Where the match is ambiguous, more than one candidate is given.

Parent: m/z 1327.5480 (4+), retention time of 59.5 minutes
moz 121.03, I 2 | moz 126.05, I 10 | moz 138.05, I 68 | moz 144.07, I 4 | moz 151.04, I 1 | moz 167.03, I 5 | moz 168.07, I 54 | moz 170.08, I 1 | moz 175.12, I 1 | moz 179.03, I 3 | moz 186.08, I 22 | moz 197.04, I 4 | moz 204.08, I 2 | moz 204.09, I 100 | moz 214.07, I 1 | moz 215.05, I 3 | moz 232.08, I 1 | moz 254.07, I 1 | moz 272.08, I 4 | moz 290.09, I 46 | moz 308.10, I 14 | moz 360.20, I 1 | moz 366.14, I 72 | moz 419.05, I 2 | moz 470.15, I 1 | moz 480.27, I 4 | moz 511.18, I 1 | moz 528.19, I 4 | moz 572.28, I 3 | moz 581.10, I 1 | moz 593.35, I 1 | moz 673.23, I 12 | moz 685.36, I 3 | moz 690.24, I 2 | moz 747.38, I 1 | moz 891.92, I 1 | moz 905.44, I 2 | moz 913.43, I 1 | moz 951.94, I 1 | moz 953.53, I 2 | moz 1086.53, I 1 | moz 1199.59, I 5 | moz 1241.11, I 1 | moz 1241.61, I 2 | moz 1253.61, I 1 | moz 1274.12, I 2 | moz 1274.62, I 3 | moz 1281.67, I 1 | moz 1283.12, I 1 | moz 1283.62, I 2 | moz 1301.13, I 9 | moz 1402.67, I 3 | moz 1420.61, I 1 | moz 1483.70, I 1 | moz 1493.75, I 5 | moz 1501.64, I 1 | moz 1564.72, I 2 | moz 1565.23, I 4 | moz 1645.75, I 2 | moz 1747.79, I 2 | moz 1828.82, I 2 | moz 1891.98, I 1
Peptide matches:
1. N[Glycan:HexNAc5Hex6NeuGc3]ISEGFSGIPDNVDAAFALPAHR [90%]
Molecular formula: C215H336N38O116
Monoisotopic mass: 5306.1561 Da
Share of listed intensity explained: 82%
Cleavages seen: 6 of 22
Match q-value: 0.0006
From protein: Vitronectin (Vtn, P29788)
Position in protein: 241-263
Protein's organism: Mus musculus
Precursor neutral mass: 5306.163 Da
Order not fixed by the main ion series: N1-I9, P10-D11, N12-D14, A15-A18, P20-H22
Peaks accounted for: ox HexNAc fragment at 138.05 | ox HexNAc fragment at 144.07 | ox HexNAc-2H2O at 168.07 | y1+ at 175.12 | ox HexNAc-H2O at 186.08 | ox HexNAc at 204.09 | ox NeuGc-H2O at 290.09 | ox NeuGc at 308.10 | ox HexHexNAc at 366.14 | y4+ at 480.27 | ox Hex2HexNAc at 528.19 | y5+ at 593.35 | y14++ at 747.38 | b9+ at 905.44 | y9+ at 953.53 | Y0++ at 1199.59 | y12+ at 1281.67 | Y1++ at 1301.13 | Y2++ at 1402.67 | Y3++ at 1483.70 | y14+ at 1493.75 | Y4++ at 1564.72 | Y4++ 13C at 1565.23 | Y5++ at 1645.75

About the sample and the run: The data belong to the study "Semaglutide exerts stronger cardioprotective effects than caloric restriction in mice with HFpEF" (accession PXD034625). The sample is from Mus musculus. Digestion of the proteins employed trypsin. Peptide fragmentation: HCD.